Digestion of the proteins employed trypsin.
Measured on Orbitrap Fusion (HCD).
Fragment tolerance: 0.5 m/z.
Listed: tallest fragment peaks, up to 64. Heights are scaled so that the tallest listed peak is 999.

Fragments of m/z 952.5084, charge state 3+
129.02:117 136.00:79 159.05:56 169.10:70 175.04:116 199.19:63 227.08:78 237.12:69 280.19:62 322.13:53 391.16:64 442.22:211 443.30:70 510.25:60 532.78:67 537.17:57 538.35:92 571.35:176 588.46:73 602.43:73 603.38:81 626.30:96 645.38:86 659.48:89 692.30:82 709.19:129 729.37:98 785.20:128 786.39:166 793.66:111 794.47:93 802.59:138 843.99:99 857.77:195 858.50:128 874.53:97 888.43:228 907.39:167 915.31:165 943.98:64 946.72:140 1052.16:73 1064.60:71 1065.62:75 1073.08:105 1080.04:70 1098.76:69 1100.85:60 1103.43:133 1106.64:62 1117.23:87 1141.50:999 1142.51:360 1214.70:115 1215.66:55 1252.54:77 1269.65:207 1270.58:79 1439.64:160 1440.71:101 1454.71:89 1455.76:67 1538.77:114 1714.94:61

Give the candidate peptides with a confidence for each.
FMREQSKPVTIVGLQPEEGSSIPGIR
Match confidence: 99%
Alternatives: none

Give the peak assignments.
- y1 +R, 175.04
- y4 +PGI, 442.22
- y6++ +SI, 322.13
- y7 +S, 729.37
- y8 +G, 786.39
- y9 +E, 915.31
- y11 +PE, 1141.50
- y11++, 571.35
- y12 +Q, 1269.65
- y14 +GL, 1439.64
- y15 +V, 1538.77
- b5, 692.30
- b7 +SK, 907.39
- b9 +PV, 1103.43
- b11++ +TI, 659.48
- b12++ +V, 709.19
- b14++ +GL, 793.66
- b15 +Q, 1714.94
- b15++, 857.77
- y5-NH3, 538.35
- y12-NH3, 1252.54
- parent-H2O+++, 946.72
- y4 isotope, 443.30
- y11 isotope, 1142.51
- y12 isotope, 1270.58
- y14 isotope, 1440.71

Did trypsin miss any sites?
Cleavage was missed after R3, for a total of 1.

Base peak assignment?
The signal at m/z 1141.50 corresponds to y11, namely the last 11 residues (PEEGSSIPGIR), charge 1+.